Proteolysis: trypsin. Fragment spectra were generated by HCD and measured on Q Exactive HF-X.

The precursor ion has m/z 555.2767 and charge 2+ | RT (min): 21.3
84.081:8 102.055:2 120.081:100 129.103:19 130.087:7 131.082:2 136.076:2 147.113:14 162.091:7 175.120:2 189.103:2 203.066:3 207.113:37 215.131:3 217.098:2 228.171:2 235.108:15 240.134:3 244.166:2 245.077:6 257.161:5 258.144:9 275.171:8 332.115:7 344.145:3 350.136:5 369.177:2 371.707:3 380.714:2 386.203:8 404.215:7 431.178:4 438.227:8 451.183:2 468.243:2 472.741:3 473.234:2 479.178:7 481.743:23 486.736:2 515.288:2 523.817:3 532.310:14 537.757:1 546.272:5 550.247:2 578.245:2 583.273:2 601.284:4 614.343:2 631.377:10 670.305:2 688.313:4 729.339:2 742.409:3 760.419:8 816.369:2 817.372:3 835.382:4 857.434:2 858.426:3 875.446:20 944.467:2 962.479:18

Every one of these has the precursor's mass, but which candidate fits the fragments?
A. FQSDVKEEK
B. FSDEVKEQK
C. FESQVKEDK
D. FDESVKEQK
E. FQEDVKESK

The peptide is FSDEVKEQK (B). Matched b and y ion counts: 3 for A, 16 for B, 3 for C, 10 for D and 3 for E.

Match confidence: 0.99
Interpreted peaks:
* 120.081 = imm. F
* 207.113 = a2
* 481.743 = y8²⁺
* 875.446 = y7
* 129.103 = y1-H2O
* 962.479 = y8
* 235.108 = b2
* 532.310 = y4
* 147.113 = y1
* 631.377 = y5
* 258.144 = y2-NH3
* 386.203 = y3-H2O
* 275.171 = y2
* 84.081 = imm. K-NH3
* 760.419 = y6
* 438.227 = y7²⁺
* 404.215 = y3
* 130.087 = y1-NH3
* 479.178 = b4
* 245.077 = int(DE)
* 257.161 = y2-H2O
* 350.136 = b3
* 546.272 = precursor-H2O²⁺
* 835.382 = b7
* 431.178 = int(SDEV)
* 817.372 = b7-H2O
* 203.066 = int(SD)
* 371.707 = y6-H2O²⁺
* 344.145 = int(DEV)
* 472.741 = y8-H2O²⁺
* 742.409 = y6-H2O
* 858.426 = y7-NH3
* 550.247 = a5
* 944.467 = y8-H2O
* 380.714 = y6²⁺
* 473.234 = y8-NH3²⁺
* 857.434 = y7-H2O
* 451.183 = a4
* 228.171 = int(VK)
* 578.245 = b5
* 217.098 = b2-H2O
* 102.055 = imm. E